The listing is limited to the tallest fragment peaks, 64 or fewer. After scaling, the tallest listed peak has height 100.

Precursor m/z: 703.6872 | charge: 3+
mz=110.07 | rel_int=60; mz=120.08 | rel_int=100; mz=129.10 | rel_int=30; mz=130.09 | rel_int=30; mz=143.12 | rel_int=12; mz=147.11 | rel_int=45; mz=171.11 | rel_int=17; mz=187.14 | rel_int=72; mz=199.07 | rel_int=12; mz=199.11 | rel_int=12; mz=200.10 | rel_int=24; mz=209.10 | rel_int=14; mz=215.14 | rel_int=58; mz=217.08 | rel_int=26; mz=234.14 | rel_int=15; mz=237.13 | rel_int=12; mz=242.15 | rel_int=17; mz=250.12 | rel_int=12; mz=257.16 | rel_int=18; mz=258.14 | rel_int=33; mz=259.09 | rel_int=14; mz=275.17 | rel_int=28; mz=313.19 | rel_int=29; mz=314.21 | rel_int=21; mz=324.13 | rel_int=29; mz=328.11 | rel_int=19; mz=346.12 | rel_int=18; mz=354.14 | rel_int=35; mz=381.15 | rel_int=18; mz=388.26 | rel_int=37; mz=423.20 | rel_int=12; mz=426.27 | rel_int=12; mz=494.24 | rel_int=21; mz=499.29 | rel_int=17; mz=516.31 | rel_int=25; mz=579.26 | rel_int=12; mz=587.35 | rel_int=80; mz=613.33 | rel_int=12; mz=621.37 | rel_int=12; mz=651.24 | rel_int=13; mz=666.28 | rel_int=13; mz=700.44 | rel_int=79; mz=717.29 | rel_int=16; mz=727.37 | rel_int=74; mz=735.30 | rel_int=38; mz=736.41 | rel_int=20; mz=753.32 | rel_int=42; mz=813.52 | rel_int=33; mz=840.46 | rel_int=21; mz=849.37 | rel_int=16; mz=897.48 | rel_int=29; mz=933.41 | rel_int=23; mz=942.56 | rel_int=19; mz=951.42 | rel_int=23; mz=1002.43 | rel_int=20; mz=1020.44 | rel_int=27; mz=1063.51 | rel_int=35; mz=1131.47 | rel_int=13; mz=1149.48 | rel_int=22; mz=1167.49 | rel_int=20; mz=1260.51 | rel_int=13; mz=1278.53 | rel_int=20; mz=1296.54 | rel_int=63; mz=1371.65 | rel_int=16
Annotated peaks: immonium H 110.07; y1-H2O 129.10; y1-NH3 130.09; y1 147.11; internal PT-CO 171.11; b2-H2O 199.07; internal PT 199.11; internal AQ 200.10; b2 217.08; internal QL 242.15; y2-H2O 257.16; y2-NH3 258.14; internal EE 259.09; y2 275.17; internal LAQ 313.19; internal SEE-H2O 328.11; internal SEE 346.12; b3 354.14; y3 388.26; internal ILAQ 426.27; y4-NH3 499.29; y4 516.31; b6 579.26; y5 587.35; b7 666.28; y6 700.44; b8-H2O 735.30; b8 753.32; y7 813.52; b10-H2O 933.41; y8 942.56; b10 951.42; b11-H2O 1020.44; b12-H2O 1149.48; b12 1167.49; b13-H2O 1278.53; b13 1296.54
Top candidate: TDHPAGSSPTSEEILAQLQK
How sure: 99%
Lower-ranked matches: nothing close
Formula: C89H145N25O34
Precursor mass error: +0.6 ppm
Intensity explained: 60%
Backbone bonds with an ion: 14 of 19
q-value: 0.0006
Protein: Inositol polyphosphate 5-phosphatase K isoform X1 (LOC118269157, A0A9R0EKN6)
Residues: 191-210
Species: Spodoptera frugiperda

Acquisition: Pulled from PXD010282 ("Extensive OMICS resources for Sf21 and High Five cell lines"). Species in the dataset: Spodoptera frugiperda and Trichoplusia ni. Digestion: trypsin. The software merged each recognised isotope cluster into one peak at charge 1.